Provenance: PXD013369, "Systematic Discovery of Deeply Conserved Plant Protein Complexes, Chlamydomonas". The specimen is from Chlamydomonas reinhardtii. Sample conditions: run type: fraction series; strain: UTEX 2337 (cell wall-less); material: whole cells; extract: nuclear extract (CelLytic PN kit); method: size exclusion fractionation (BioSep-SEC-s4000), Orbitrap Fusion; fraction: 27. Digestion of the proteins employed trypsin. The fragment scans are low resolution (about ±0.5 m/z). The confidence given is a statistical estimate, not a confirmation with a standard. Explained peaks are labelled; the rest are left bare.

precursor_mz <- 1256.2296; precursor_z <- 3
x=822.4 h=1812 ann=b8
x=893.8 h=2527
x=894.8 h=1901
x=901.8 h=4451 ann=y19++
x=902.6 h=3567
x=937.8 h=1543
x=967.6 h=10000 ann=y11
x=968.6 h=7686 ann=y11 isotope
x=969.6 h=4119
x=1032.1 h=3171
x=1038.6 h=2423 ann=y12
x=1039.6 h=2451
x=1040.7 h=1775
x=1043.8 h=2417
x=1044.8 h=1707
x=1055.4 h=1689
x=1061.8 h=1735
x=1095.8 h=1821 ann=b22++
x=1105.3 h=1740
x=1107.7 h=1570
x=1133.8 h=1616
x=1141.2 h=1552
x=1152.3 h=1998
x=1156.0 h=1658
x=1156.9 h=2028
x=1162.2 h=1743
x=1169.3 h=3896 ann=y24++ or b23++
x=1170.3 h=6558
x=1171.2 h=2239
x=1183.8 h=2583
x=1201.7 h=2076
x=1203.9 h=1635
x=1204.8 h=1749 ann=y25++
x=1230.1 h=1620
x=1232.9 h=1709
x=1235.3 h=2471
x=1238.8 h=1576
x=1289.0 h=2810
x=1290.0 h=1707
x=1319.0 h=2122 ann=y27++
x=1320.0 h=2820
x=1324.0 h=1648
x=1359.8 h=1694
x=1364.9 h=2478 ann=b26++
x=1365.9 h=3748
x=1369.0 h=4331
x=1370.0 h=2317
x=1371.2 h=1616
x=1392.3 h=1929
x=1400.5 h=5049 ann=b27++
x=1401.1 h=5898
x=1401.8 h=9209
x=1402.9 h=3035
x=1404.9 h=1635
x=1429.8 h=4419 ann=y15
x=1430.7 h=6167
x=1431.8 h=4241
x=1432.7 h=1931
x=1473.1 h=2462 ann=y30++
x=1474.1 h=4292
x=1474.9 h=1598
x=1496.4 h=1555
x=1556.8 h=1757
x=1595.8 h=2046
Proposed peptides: {"MGMGAMSRPPNPMAGMSPYPGAM[+15.9949]PFFAPGPGGMAAGPR selected as M+1": 0.30, "MGMGAMSRPPN[+0.9840]PMAGMSPYPGAM[+15.9949]PFFAPGPGGMAAGPR": 0.10}
The extra dalton could be deamidation or an isotope peak.
Precursor neutral mass: 3765.667 Da (M+1 peak)